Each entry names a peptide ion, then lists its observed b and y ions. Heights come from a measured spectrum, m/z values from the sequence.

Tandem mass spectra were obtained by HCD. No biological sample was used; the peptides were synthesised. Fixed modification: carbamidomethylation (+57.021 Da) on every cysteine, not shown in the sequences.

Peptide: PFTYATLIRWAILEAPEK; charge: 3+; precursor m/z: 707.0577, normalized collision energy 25
147.113; 3 (y1)
245.128; 38 (b2)
346.176; 17 (b3)
373.208; 10 (y3)
400.232; 1 (y7^2)
444.245; 10 (y4)
509.239; 3 (b4)
532.300; 4 (b9^2)
573.288; 4 (y5)
580.277; 3 (b5)
606.840; 3 (y10^2)
625.340; 3 (b10^2)
660.859; 7 (b11^2)
663.382; 6 (y11^2)
681.324; 1 (b6)
686.372; 7 (y6)
717.401; 4 (b12^2)
719.924; 5 (y12^2)
770.448; 19 (y13^2)
773.943; 2 (b13^2)
794.408; 1 (b7)
799.456; 5 (y7)
805.967; 27 (y14^2)
838.464; 3 (b14^2)
870.493; 2 (y8)
873.983; 1 (b15^2)
887.499; 31 (y15^2)
938.022; 100 (y16^2)
1011.557; 30 (y17^2)
1056.572; 2 (y9)
1433.794; 1 (b12)

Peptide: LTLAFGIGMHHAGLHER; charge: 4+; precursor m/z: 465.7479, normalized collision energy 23
175.119; 3 (y1)
215.139; 54 (b2)
221.114; 1 (y3^2)
304.162; 1 (y2)
328.223; 2 (b3)
341.685; 1 (y6^2)
382.186; 4 (y10^3)
399.260; 3 (b4)
410.215; 4 (y7^2)
419.880; 5 (y11^3)
438.888; 15 (y12^3)
441.220; 4 (y3)
478.744; 8 (y8^2)
487.910; 74 (y13^3)
511.590; 45 (y14^3)
544.264; 7 (y9^2)
549.284; 61 (y15^3)
554.305; 1 (y4)
572.775; 66 (y10^2)
582.967; 21 (y16^3)
603.350; 2 (b6)
611.326; 5 (y5)
629.317; 16 (y11^2)
657.828; 96 (y12^2)
682.363; 6 (y6)
731.362; 100 (y13^2)
766.881; 73 (y14^2)
819.422; 4 (y7)

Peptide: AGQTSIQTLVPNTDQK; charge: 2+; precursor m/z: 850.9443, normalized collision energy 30
129.066; 3 (b2)
147.113; 3 (y1)
257.124; 8 (b3)
275.171; 7 (y2)
358.172; 6 (b4)
390.198; 4 (y3)
445.204; 5 (b5)
491.246; 4 (y4)
558.288; 4 (b6)
572.304; 1 (y10^2)
605.289; 3 (y5)
686.347; 2 (b7)
702.342; 100 (y6)
787.394; 4 (b8)
801.410; 18 (y7)
900.479; 2 (b9)
914.494; 10 (y8)
999.547; 3 (b10)
1015.542; 13 (y9)
1143.600; 11 (y10)
1256.684; 6 (y11)
1343.717; 5 (y12)
1444.764; 2 (y13)

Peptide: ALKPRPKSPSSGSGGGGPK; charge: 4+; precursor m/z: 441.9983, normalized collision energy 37
147.113; 17 (y1)
185.128; 13 (b2)
208.119; 6 (y5^2)
236.629; 3 (y6^2)
244.166; 47 (y2)
280.145; 8 (y7^2)
301.187; 29 (y3)
325.875; 4 (b9^3)
358.208; 30 (y4)
415.230; 42 (y5)
472.251; 100 (y6)
559.283; 46 (y7)
616.305; 36 (y8)
703.337; 26 (y9)
726.881; 7 (y16^2)
790.369; 6 (y10)

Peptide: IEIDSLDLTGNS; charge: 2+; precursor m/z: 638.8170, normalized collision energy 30
106.050; 10 (y1)
220.093; 24 (y2)
243.134; 100 (b2)
277.114; 8 (y3)
356.218; 12 (b3)
378.162; 21 (y4)
471.245; 11 (b4)
491.246; 8 (y5)
558.277; 15 (b5)
606.273; 2 (y6)
671.361; 6 (b6)
786.388; 40 (b7)
899.472; 6 (b8)
1057.541; 3 (b10)

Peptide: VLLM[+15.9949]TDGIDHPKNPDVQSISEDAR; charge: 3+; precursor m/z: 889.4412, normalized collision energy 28
175.119; 8 (y1)
213.160; 100 (b2)
246.156; 80 (y2)
326.244; 29 (b3)
361.183; 5 (y3)
453.220; 3 (y8^2)
473.279; 16 (b4)
490.226; 4 (y4)
577.258; 22 (y5)
608.794; 17 (y11^2)
665.815; 5 (y12^2)
689.354; 11 (b6)
690.342; 16 (y6)
725.872; 11 (b13^2)
729.863; 5 (y13^2)
777.374; 33 (y7)
778.389; 64 (y14^2)
831.911; 11 (b15^2)
846.919; 35 (y15^2)
881.446; 14 (b16^2)
904.432; 16 (y16^2)
905.432; 39 (y8)
945.475; 5 (b17^2)
960.974; 5 (y17^2)
974.486; 6 (b9)
989.485; 58 (y18^2)
1004.501; 28 (y9)
1046.998; 29 (y19^2)
1097.522; 68 (y20^2)
1111.545; 13 (b10)
1119.528; 8 (y10)
1171.040; 46 (y21^2)
1211.084; 8 (b22^2)
1216.580; 35 (y11)
1227.582; 37 (y22^2)
1330.623; 17 (y12)
1555.771; 12 (y14)

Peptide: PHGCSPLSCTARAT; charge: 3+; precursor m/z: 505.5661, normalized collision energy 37
120.066; 2 (y1)
191.103; 1 (y2)
235.119; 31 (b2)
270.105; 4 (b5^2)
292.140; 8 (b3)
318.632; 21 (b6^2)
340.163; 4 (y6^2)
347.204; 7 (y3)
418.241; 37 (y4)
418.690; 2 (b8^2)
519.289; 69 (y5)
539.203; 94 (b5)
549.229; 1 (b10^2)
636.256; 7 (b6)
679.319; 49 (y6)
749.340; 16 (b7)
766.351; 100 (y7)
836.372; 1 (b8)
879.435; 10 (y8)